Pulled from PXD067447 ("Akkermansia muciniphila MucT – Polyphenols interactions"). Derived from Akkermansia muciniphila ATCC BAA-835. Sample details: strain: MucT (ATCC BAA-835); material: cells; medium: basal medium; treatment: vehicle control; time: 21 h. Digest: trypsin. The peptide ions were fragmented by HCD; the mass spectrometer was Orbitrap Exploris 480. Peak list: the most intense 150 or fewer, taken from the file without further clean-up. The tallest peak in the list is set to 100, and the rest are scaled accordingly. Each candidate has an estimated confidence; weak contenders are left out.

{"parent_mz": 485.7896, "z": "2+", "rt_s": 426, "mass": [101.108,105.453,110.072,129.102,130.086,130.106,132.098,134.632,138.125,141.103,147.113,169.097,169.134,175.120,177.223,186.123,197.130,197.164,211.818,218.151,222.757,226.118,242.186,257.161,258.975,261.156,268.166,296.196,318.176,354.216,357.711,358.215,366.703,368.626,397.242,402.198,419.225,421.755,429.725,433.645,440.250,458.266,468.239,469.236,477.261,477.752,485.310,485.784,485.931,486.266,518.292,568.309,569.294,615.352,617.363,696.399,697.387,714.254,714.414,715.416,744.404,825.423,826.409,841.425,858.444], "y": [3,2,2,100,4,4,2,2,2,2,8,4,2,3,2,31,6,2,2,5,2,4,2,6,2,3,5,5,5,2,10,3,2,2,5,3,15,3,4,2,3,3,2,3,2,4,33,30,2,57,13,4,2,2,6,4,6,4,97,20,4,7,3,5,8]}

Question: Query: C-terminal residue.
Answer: Lysine, K.

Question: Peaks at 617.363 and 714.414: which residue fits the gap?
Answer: Gap 97.051: proline (P), residue mass 97.053.

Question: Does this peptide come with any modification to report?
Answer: No, none to report.

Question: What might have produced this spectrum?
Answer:
1) AGKPVVTGNK	99%

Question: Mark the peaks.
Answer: 129.102: y1-H2O; 714.414: y7; 186.123: internal-GK; 485.784: precursor++; 715.416: y7 isotope; 419.225: y4; 518.292: y5; 357.711: y7++; 147.113: y1; 617.363: y6; 257.161: b3; 697.387: y7-NH3; 197.130: internal-PV; 268.166: b6-NH3++; 296.196: internal-PVV; 318.176: y3; 397.242: internal-PVVT; 130.106: y1-H2O isotope; 696.399: y7-H2O; 130.086: y1-NH3; 568.309: internal-PVVTGN; 421.755: y8++; 358.215: y7++ isotope; 402.198: y4-NH3; 261.156: y2; 101.108: imm. K; 354.216: b4; 169.134: internal-PV-CO